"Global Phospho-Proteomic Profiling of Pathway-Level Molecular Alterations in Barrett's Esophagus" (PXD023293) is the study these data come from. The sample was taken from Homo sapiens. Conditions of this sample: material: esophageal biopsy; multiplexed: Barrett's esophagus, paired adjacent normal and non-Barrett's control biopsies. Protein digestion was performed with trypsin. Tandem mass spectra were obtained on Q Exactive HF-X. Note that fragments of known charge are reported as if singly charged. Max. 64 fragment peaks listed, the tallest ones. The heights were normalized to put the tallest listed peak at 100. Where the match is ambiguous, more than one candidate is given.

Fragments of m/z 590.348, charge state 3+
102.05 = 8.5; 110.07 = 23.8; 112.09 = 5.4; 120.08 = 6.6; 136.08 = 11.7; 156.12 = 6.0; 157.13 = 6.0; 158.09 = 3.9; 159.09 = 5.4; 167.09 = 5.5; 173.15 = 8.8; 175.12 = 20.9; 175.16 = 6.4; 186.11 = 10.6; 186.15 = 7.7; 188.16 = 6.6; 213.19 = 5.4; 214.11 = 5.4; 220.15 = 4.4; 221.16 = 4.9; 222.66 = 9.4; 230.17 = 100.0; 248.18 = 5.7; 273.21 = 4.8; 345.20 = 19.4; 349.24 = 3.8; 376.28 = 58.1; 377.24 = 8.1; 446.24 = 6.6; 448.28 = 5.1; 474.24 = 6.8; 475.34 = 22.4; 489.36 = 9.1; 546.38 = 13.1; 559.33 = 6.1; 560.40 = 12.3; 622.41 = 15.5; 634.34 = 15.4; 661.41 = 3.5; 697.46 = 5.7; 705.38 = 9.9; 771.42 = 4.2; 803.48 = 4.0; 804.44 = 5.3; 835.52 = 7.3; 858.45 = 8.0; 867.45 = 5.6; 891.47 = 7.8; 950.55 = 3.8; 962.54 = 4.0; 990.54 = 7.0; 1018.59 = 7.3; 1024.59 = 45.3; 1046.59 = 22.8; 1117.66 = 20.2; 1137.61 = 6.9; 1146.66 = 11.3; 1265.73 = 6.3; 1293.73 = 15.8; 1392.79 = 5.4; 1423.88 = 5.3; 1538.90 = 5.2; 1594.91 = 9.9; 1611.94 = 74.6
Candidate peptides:
- (tmt)-INQGESITHALK(tmt) (confidence 99%)
Mods: a TMT 6/10/11-plex tag on the N-terminus and a TMT 6/10/11-plex tag on K12 | Elemental formula: C72[13C]8H135N19[15N]2O23 | Calculated monoisotopic mass: 1768.0249 Da | Organism: Homo sapiens | Termini: one end was not made by the enzyme | Stretches of unproven order: I1-E5, I7-T8
Fragment ions:
m/z 102.05: imm(E)
m/z 110.07: imm(H)
m/z 230.17: tag ion
m/z 376.28: y1
m/z 489.36: y2
m/z 560.40: y3
m/z 697.46: y4
m/z 705.38: y11-NH3 2+
m/z 771.42: b5
m/z 858.45: b6